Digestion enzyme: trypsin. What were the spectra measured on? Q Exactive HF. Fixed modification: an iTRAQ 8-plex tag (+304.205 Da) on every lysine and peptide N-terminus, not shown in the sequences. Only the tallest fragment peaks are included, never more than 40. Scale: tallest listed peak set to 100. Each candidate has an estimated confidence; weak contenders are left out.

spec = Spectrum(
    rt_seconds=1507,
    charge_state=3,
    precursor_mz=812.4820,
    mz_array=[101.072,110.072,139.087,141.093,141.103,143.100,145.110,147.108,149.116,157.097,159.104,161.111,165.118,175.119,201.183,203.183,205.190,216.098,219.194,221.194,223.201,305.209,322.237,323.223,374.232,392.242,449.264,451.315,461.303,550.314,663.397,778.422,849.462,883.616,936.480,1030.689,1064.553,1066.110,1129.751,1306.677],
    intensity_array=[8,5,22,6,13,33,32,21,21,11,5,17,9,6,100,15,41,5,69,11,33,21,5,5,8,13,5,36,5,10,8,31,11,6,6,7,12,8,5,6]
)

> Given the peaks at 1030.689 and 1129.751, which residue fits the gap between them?
It works out to 99.062, which fits valine (V) (residue mass 99.068).

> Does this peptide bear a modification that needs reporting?
The answer is no.

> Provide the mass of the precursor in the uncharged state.
Neutral mass = 3 × (m/z − 1.00728) = 2434.424 Da.

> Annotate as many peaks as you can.
y1 +K 451.315; y2 +K 883.616; y3 +F 1030.689; y4 +V 1129.751; b1 +S 392.242; b2 +G 449.264; b3 +T 550.314; b4 +L 663.397; b5 +D 778.422; b6 +A 849.462; b7 +S 936.480; b8 +Q 1064.553; b10 +LE 1306.677; immonium Q 101.072; cleaved tag 305.209

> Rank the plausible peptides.
SGTLDASQLEVFKK (0.99)

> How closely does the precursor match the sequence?
The computed m/z is 812.4806; the error is therefore +1.7 ppm.